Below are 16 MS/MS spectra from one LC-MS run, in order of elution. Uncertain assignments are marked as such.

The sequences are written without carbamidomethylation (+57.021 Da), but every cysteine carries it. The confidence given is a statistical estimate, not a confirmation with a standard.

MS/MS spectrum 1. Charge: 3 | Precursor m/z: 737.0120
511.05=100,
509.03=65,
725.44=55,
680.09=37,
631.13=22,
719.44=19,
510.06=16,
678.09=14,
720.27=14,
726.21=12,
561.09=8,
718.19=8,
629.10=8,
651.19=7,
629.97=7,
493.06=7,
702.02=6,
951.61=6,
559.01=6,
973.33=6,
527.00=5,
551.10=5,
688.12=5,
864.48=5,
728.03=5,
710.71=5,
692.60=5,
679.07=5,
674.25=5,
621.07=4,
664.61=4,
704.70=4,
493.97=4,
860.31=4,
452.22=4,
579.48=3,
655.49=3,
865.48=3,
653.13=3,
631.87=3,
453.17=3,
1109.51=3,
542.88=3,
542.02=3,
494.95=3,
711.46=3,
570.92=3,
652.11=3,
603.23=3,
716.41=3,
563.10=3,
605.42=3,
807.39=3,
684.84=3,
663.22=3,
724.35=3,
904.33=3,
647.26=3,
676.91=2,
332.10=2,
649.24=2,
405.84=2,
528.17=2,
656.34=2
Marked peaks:
y7+	605.42
b20+++	631.13
y9+	807.39
y10+	864.48
y10+ 13C	865.48
y13+	1109.51
Putative peptide: QHHPTSTPTLGTSGSN[+0.9840]GGGDATK (confidence 85%) / other (confidence 15%)
Mass error: +4.5 ppm; Explained intensity: 7%; Cleavages seen: 5 of 22; From protein: Hypothetical_protein_-_conserved (LINF_360032300, A0A6L0Y1Z0); Taxon: Leishmania infantum

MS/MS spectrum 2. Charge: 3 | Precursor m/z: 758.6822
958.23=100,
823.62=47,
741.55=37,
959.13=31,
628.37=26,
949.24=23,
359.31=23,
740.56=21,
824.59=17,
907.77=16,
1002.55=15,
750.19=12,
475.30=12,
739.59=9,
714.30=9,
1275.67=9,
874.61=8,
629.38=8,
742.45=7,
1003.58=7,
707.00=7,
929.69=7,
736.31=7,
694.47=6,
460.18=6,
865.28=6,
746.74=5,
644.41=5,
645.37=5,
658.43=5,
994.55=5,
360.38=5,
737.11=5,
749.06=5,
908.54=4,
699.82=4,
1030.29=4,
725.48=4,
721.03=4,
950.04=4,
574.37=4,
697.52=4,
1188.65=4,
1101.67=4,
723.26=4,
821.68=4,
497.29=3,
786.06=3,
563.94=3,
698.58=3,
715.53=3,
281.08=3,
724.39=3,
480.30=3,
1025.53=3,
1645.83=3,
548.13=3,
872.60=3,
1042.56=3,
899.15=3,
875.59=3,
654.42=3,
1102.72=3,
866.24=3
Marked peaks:
y3+	359.31
y3+ 13C	360.38
y4+	460.18
y6+	628.37
y6+ 13C	629.38
y12++	658.43
b14++	694.47
b15-H2O++ or b15-NH3++	750.19
b16++	823.62
b18++	907.77
b19-H2O++ or b19-NH3++	949.24
b19++	958.23
b16+	1645.83
Putative peptide: RGASAEESAVGEDQEEPATPSR isolated at M+1 (confidence 65%) / other (confidence 35%)

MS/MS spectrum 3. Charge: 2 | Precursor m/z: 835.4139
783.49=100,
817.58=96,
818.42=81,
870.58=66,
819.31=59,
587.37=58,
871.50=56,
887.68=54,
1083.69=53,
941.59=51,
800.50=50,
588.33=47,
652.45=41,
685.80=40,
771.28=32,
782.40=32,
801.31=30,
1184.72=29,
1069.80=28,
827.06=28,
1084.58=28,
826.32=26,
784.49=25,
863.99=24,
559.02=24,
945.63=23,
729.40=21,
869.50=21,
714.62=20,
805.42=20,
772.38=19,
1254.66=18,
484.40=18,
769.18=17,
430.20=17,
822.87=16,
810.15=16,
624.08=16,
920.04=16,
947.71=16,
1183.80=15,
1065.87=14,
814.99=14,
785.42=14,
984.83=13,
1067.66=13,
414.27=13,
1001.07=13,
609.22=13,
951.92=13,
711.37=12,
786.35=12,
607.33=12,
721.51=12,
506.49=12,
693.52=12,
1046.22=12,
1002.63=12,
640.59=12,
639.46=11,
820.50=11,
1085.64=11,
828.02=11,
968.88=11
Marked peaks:
y5+	587.37
b10-H2O+	711.37
b10+	729.40
y7+	783.49
y7+ 13C	784.49
b11+	800.50
b11+ 13C	801.31
b12-H2O+	869.50
y8+	870.58
b12+	887.68
y9+	941.59
b14+	1083.69
b14+ 13C	1084.58
y13+	1183.80
y14+	1254.66
Putative peptide: TAAATAGGGAASPVPDAER (confidence 99%)
Mass error: +3.9 ppm; Explained intensity: 35%; Cleavages seen: 6 of 18; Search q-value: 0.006

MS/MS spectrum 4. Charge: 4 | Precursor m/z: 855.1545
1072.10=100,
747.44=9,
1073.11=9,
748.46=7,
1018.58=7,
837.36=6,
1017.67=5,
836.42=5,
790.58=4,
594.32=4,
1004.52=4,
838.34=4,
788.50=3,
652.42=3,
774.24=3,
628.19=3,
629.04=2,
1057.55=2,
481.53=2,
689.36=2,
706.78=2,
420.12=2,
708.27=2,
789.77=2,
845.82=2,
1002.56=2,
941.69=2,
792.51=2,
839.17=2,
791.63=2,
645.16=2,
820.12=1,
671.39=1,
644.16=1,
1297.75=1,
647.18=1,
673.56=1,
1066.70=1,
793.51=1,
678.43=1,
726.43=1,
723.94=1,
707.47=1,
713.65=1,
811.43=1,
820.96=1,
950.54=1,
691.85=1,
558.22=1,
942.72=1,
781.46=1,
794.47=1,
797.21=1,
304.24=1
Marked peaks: no assignments
Putative peptide: ANSSTEGTAAGSYSATANTSVSSVVTPEPQQFNR isolated at M+1 (confidence 55%) / TSGGTEENIVAKQVMDCGGVDSIEQLQTHADK (confidence 10%) / other (confidence 35%)

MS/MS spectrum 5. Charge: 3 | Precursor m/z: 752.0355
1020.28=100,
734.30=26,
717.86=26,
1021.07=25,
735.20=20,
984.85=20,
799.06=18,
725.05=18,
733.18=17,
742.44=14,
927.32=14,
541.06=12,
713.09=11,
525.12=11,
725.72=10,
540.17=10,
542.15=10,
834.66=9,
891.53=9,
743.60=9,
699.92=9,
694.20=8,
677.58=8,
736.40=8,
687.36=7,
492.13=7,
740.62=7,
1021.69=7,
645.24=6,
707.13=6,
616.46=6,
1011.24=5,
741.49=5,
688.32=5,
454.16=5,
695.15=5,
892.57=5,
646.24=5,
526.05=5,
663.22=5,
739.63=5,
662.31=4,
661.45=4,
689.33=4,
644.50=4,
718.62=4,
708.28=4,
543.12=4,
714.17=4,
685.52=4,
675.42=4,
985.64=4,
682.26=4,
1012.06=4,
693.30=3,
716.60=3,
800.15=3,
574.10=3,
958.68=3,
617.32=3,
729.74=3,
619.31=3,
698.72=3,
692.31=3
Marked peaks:
y15++	713.09
y17++	799.06
y18++	834.66
y19++	891.53
y20++	927.32
y21++	984.85
y22++	1020.28
Putative peptide: TLADANATAAGGSNGGEISSVHPR isolated at M+1 (confidence 85%) / other (confidence 15%)
Explained intensity: 30%; Cleavages seen: 7 of 23; From protein: Hypothetical_protein_-_conserved (LINF_050008400, A0A6L0WIK2); Taxon: Leishmania infantum

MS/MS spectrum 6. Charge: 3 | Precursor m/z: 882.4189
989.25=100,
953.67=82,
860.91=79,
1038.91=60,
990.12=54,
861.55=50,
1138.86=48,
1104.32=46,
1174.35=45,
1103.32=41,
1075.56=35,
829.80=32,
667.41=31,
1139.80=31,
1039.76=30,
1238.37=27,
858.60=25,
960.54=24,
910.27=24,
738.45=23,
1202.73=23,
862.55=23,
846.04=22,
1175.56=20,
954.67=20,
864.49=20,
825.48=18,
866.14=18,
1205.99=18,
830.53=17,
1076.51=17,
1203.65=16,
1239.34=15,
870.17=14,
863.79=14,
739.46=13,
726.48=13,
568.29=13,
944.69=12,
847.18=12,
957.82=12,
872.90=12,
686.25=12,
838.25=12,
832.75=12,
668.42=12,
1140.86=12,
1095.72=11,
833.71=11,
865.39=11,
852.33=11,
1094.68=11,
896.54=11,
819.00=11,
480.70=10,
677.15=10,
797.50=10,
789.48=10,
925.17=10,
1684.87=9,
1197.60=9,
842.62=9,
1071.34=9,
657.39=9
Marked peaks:
b7+	568.29
y6+	657.39
b8+	667.41
b8+ 13C	668.42
b16-H2O++	677.15
b16++	686.25
b17-H2O++	726.48
b9+	738.45
b9+ 13C	739.46
a10+	797.50
b10+	825.48
b19++	842.62
y16++	846.04
y8+	861.55
y8+ 13C	862.55
b11+	896.54
y18++	910.27
y19-H2O++	944.69
y19++ or b12+	953.67
y9+	960.54
y20++	989.25
y21++	1038.91
y10+	1075.56
y10+ 13C	1076.51
y22++	1103.32
b24-H2O++	1104.32
y23++	1138.86
y24++	1174.35
y25++	1202.73
b26++	1205.99
y26++	1238.37
Putative peptide: APAGAAEVASAGNSDTVVDVGM[+15.9949]THNASK isolated at M+2 (confidence 50%) / APAGAAEVASAGN[+0.9840]SDTVVDVGM[+15.9949]THNASK isolated at M+1 (confidence 45%)
From protein: Cleavage and polyadenylation specificity factor subunit 5 (LINF_260007900, A0A6L0XRY9); Taxon: Leishmania infantum

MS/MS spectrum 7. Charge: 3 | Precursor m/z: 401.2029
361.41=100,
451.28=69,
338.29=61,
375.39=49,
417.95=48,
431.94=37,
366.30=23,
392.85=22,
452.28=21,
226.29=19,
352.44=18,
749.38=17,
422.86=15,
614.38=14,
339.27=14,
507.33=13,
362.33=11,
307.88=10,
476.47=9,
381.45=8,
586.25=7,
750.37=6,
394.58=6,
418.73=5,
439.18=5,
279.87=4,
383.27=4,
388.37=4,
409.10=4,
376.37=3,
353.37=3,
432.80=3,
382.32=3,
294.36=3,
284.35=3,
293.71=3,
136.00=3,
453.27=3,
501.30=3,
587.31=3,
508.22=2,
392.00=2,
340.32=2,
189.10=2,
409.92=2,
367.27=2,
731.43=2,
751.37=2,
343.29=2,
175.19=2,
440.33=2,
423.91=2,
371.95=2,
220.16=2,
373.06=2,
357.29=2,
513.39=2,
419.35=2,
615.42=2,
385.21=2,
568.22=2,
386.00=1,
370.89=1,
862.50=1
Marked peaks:
y3++	226.29
b5++	293.71
y4++	307.88
y2+	338.29
b6-H2O++	366.30
b6++	375.39
y5++	381.45
b7-H2O++	422.86
b7++	431.94
b4+	439.18
b4+ 13C	440.33
y3+	451.28
y3+ 13C	452.28
y7++	507.33
b5+	586.25
b5+ 13C	587.31
y4+	614.38
y4+ 13C	615.42
b6+	749.38
b6+ 13C	750.37
Putative peptide: SVHDFYLYR isolated at M+2 (confidence 99%)
Explained intensity: 54%; Cleavages seen: 5 of 8; From protein: Hypothetical_protein_-_conserved (LINF_140020700, A0A6L0WVU1); Taxon: Leishmania infantum

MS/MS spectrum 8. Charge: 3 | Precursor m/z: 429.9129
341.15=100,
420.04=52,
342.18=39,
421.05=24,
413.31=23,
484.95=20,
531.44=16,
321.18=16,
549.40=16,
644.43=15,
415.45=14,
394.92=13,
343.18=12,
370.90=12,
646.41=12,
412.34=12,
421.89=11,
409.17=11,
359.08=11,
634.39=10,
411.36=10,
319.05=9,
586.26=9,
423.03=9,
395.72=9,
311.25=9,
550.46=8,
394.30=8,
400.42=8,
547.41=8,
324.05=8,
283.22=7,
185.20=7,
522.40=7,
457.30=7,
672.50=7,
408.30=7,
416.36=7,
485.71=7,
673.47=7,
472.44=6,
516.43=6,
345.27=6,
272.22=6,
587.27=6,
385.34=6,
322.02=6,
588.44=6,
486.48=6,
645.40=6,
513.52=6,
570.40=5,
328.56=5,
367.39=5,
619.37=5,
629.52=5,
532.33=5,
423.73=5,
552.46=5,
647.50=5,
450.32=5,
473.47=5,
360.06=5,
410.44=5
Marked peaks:
b6++	321.18
y7++	359.08
b7++	370.90
b4+	457.30
y5+	547.41
b5+	570.40
y6+	646.41
y6+ 13C	647.50
Putative peptide: RGENIAVFGVPK isolated at M+1 (confidence 70%) / other (confidence 30%)

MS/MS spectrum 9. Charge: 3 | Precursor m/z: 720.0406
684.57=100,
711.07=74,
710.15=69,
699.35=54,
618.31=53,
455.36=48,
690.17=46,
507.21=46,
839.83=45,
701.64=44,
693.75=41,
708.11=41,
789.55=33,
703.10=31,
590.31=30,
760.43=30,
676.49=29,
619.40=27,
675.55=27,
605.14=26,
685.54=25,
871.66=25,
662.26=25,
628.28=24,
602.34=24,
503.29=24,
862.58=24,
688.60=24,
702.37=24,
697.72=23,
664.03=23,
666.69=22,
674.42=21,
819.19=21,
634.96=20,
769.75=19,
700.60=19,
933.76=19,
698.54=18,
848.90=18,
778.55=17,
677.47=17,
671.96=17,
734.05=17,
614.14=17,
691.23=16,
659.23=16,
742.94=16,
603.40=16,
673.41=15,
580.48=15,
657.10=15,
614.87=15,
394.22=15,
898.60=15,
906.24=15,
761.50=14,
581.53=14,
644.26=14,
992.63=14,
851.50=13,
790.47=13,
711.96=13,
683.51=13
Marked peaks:
y5+	503.29
y6+	602.34
b12++	628.28
b13++	664.03
y7+	673.41
b14++	699.35
b15++	742.94
y8+	760.43
y8+ 13C	761.50
b16++	778.55
b8+	851.50
b18++	871.66
Putative peptide: VLTHDEGVGSIM[+15.9949]AASAVSAAVR isolated at M+1 (confidence 90%)
Explained intensity: 17%; Cleavages seen: 8 of 21; From protein: Hypothetical_protein_-_conserved (LINF_140020700, A0A6L0WVU1); Taxon: Leishmania infantum

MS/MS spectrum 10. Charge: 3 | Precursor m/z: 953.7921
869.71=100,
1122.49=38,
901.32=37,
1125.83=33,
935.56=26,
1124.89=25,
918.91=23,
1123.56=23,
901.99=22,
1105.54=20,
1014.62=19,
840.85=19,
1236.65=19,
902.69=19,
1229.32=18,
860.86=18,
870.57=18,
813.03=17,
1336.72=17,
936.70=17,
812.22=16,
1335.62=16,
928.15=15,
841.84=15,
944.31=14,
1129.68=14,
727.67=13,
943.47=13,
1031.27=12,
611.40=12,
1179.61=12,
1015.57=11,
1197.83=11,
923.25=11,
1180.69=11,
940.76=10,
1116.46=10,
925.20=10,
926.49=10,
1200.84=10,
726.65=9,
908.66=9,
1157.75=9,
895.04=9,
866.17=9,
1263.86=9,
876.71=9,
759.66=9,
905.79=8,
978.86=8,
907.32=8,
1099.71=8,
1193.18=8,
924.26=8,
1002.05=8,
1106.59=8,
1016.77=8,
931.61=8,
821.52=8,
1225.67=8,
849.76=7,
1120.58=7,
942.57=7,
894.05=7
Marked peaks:
b5+	611.40
y9+	759.66
b17-H2O++	821.52
b18++	866.17
y21++	869.71
y12+	1014.62
b10-NH3+	1105.54
b10-NH3+ 13C	1106.59
b10+ or b24++	1122.49
y13+	1129.68
b25++	1157.75
b11+	1179.61
b11+ 13C	1180.69
b26++	1193.18
y14+	1200.84
b12+	1236.65
Putative peptide: VANYYPEDAVGGPPASAADPSAAAAAAASAR (confidence 90%)
Mass error: +2.6 ppm; Explained intensity: 31%; Cleavages seen: 10 of 30; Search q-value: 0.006; From protein: Dihydrolipoamide_acetyltransferase_precursorlike_ protein (LINF_210011100, A0A6L0XCE5); Taxon: Leishmania infantum

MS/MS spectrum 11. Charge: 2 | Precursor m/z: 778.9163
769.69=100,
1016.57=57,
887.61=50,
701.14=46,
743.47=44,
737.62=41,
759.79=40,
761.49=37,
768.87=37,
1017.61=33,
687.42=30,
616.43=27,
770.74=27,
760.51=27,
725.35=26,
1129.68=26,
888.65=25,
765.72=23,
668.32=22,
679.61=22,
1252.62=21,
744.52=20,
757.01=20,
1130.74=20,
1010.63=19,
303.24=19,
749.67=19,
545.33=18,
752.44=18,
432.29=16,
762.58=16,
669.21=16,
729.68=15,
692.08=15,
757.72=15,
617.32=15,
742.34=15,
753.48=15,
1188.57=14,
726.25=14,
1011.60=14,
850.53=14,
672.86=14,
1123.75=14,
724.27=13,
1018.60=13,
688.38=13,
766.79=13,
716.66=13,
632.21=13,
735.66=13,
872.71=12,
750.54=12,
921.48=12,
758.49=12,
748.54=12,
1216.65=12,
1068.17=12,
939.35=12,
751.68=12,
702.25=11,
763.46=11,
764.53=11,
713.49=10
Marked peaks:
y2+	303.24
y3+	432.29
y4+	545.33
y5+	616.43
b7+	668.32
y6+	687.42
y6+ 13C	688.38
y13++	701.14
precursor-H2O++	768.87
b9-H2O+	850.53
y8+	887.61
y8+ 13C	888.65
b10-H2O+	921.48
b11+	1010.63
b11+ 13C	1011.60
y9+	1016.57
y9+ 13C	1017.61
b12+	1123.75
y10+	1129.68
y10+ 13C	1130.74
y11+	1216.65
b13+	1252.62
Putative peptide: PGPSSLELSAALEQR isolated at M+2 (confidence 99%)
Explained intensity: 40%; Cleavages seen: 10 of 14; From protein: F-box_domain/F-box-like/Kelch_motif /Galactose_oxidase_-_central_domain_containing_protein_-_putative (LINF_240015400, A0A6L0XEF5); Taxon: Leishmania infantum

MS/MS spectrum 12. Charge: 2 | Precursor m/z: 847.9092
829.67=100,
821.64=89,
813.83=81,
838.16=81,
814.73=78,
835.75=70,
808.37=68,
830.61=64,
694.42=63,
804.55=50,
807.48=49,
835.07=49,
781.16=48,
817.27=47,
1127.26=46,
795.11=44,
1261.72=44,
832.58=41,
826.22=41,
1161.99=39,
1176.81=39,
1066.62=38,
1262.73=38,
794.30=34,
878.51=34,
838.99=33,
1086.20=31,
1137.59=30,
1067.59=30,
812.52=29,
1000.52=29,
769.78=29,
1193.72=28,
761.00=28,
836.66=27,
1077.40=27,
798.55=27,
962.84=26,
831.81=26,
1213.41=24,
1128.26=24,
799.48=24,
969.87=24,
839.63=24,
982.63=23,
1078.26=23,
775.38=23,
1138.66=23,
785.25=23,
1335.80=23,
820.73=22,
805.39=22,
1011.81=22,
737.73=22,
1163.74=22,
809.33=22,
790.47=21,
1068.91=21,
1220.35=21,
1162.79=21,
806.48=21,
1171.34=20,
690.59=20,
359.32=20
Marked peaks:
y5+	694.42
y6-NH3+	790.47
b8-H2O+	798.55
y6+	807.48
precursor-H2O++	838.16
y7+	878.51
b10-H2O+	982.63
b10+	1000.52
y9+	1066.62
y9+ 13C	1067.59
y10+	1137.59
y10+ 13C	1138.66
Putative peptide: ALENEASTAIEQDFR isolated at M+1 (confidence 85%) / other (confidence 15%)
Explained intensity: 19%; Cleavages seen: 5 of 14; From protein: Uncharacterized protein (LINJ_16_1280, A4HX20); Taxon: Leishmania infantum

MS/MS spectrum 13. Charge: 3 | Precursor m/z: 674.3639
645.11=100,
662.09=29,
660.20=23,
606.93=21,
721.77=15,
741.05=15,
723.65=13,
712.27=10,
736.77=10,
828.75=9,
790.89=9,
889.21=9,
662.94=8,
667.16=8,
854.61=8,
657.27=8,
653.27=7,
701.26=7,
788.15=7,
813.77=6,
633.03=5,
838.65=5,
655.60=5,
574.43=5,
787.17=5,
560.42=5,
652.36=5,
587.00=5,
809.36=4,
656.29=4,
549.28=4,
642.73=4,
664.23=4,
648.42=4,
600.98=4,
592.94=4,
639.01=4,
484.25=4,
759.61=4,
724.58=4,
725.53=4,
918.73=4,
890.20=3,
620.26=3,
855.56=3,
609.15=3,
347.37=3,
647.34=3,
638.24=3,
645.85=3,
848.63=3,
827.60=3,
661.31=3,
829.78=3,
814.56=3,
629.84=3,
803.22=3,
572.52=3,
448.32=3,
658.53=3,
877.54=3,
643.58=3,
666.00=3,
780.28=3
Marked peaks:
y4+	448.32
y5+	549.28
y6+	620.26
b14++	736.77
b16-H2O++	828.75
b8+	848.63
y8+	877.54
Putative peptide: LAPLPDQLPVVQEATTGDR isolated at M+1 (confidence 75%) / other (confidence 25%)

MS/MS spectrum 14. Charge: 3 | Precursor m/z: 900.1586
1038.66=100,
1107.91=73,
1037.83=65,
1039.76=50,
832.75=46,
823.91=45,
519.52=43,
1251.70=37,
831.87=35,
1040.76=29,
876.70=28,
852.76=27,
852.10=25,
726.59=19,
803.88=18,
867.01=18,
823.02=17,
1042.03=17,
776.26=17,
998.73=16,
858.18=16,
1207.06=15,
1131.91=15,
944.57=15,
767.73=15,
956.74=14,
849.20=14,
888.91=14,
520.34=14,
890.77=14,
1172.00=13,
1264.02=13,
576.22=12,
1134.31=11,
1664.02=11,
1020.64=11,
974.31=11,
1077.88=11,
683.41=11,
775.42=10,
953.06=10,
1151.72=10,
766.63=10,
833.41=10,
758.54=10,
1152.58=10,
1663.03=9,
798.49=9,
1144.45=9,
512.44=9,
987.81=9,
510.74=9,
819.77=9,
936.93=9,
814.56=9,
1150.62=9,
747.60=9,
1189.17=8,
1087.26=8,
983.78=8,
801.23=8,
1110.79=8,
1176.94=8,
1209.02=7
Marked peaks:
y10++	519.52
b16++	831.87
b18++	936.93
b19++	987.81
y19-H2O++	998.73
y10-NH3+	1020.64
y10+	1037.83
y11+	1150.62
y23++	1207.06
Putative peptide: QASAEPTKPSPPPFLLPNTPVLGSPR (confidence 25%) / other (confidence 75%)

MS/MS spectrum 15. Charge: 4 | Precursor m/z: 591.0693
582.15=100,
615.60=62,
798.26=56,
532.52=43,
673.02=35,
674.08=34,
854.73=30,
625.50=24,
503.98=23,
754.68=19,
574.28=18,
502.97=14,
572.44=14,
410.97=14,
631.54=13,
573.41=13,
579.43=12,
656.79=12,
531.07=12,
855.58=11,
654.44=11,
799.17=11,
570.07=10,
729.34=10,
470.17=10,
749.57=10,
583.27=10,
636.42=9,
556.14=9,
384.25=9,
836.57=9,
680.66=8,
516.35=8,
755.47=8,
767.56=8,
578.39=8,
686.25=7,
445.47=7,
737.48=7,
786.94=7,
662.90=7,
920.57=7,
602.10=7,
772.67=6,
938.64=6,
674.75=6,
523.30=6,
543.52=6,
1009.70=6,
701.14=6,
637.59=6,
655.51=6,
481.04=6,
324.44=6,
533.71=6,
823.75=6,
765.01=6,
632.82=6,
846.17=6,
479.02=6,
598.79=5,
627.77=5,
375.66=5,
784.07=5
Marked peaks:
y4-H2O+ or b7++	384.25
b4+	470.17
b5-H2O+	523.30
y14+++	532.52
y11++ or b11++	615.60
y17+++	631.54
b6-H2O+	636.42
b6+	654.44
b6+ 13C	655.51
y12++	673.02
b7-H2O+	749.57
y13++	754.68
b7+	767.56
y14++	798.26
b8-H2O+	836.57
y15++ or b8+	854.73
Putative peptide: ELVQALLSYDPAQRPDYAAIK (confidence 90%)
Mass error: +4.4 ppm; Explained intensity: 38%; Cleavages seen: 5 of 20; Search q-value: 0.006; From protein: Protein_kinase_-_putative (LINF_260030900, A0A6L0XH01); Taxon: Leishmania infantum

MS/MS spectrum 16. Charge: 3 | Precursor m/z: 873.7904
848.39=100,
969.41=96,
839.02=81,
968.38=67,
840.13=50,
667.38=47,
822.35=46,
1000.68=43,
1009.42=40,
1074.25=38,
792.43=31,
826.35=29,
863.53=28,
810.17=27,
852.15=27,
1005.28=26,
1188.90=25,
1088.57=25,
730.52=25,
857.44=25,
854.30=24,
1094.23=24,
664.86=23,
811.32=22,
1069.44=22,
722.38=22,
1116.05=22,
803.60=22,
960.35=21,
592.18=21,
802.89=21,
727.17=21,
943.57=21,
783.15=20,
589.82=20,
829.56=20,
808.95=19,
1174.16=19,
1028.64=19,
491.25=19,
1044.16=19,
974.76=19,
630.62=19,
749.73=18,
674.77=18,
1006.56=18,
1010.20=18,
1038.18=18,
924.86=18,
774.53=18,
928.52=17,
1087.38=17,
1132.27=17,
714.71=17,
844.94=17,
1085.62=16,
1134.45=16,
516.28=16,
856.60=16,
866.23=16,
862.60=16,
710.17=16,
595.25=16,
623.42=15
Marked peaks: no assignments
Putative peptide: not identified

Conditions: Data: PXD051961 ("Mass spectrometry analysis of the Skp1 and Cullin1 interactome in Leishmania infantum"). The biological material was derived from Leishmania infantum. Experimental condition: material: promastigote cells; genotype: 3xmyc-mCherry::SKP1 tagged; treatment: anti-myc pull-down, bait SKP1; extract: anti-myc immunoprecipitate, on-bead tryptic digest. The peptides result from digestion with trypsin. Run on LTQ Orbitrap Velos, fragmented with CID. Expect fragment mass errors of up to 0.5 m/z.